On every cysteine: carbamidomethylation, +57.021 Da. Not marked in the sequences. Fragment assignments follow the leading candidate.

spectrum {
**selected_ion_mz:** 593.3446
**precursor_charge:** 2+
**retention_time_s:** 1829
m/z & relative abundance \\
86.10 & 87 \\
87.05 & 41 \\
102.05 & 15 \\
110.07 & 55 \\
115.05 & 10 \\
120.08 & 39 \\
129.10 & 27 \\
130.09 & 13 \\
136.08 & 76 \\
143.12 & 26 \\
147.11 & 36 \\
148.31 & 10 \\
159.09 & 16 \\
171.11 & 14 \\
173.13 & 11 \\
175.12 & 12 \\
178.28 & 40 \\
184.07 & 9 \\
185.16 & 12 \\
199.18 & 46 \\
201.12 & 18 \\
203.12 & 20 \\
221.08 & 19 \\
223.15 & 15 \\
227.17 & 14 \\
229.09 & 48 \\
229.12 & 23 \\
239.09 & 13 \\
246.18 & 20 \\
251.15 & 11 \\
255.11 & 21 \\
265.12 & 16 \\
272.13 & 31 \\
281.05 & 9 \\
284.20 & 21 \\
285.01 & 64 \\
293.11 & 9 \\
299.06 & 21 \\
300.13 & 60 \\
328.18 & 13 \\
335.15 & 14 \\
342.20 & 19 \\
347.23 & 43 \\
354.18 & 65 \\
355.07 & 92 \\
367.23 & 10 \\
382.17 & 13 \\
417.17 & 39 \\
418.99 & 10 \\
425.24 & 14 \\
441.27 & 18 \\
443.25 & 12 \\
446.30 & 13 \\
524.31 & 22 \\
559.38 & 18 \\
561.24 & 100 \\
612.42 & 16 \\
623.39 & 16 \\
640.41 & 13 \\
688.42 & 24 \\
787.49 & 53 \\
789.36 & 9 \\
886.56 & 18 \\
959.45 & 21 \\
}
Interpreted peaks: 147.11 (y1 +K), 246.18 (y2 +V), 347.23 (y3 +T), 446.30 (y4 +V), 559.38 (y5 +L), 688.42 (y6 +E), 787.49 (y7 +V), 886.56 (y8 +V), 115.05 (b2 +GG), 229.09 (b3 +N), 300.13 (b4 +A), 129.10 (y1-H2O), 130.09 (y1-NH3), 382.17 (b5-NH3), 87.05 (a2), 272.13 (a4), 328.18 (internal VVE), 342.20 (internal VEL), 441.27 (internal VVEL), 443.25 (internal ELVT), 86.10 (L/I immonium), 102.05 (E immonium)
What it could be:
1. GGNAVVELVTVK - secure
Monoisotopic mass: 1184.6765 Da; Precursor error: -1.6 ppm; Explained intensity: 36%; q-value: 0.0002; Protein match: Renin receptor (ATP6AP2, O75787); Position in protein: 256-267; Species: Homo sapiens; Observed mass: 1184.675 Da; Peptide ends: one end was not made by the enzyme; Order taken from the database: none

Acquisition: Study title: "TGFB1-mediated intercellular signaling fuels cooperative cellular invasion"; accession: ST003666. Material from Homo sapiens was analysed. Sample details: material: conditioned medium; strain: leader subpopulation. Proteolysis: trypsin. The instrument was Thermo Orbitrap Fusion Lumos Tribrid, and the fragmentation method was HCD.